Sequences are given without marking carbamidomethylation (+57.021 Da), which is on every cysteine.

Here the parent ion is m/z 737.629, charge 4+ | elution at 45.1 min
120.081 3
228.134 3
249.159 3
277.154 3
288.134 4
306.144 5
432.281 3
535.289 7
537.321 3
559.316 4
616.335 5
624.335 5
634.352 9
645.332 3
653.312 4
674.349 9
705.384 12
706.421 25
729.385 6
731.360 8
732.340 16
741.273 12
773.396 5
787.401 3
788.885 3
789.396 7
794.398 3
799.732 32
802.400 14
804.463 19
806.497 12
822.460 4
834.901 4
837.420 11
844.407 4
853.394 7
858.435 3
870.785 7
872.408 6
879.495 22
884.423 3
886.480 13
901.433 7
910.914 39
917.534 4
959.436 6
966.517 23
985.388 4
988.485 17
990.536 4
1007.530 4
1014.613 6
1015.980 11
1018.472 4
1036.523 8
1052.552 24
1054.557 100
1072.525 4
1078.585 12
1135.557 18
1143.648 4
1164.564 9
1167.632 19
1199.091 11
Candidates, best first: {"NFNVISHHSGAPSDLEDPLLVAVTATSR": "90%"}
Chemical formula: C128H203N37O43
Explained intensity: 25%
Bond coverage: 12 of 27
Stretches of unproven order: N1-I5, S6-A11, P12-D14, T24-R28
Fragment assignments:
120.081 → F immonium
535.289 → y5
616.335 → y6-H2O
634.352 → y6
705.384 → y7
732.340 → b14++
787.401 → y23+++
788.885 → b15++
794.398 → b7-H2O
804.463 → y8
844.407 → b16-H2O++
853.394 → b16++
910.914 → b17++
917.534 → y9
959.436 → b18++
1015.980 → b19++
1018.472 → b9-H2O
1072.525 → b20++
1164.564 → b11

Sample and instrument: Sample source (organism): Polytomella sp. SAG 198.80. Digestion: trypsin. The mass spectrometer used for acquisition was Q Exactive HF.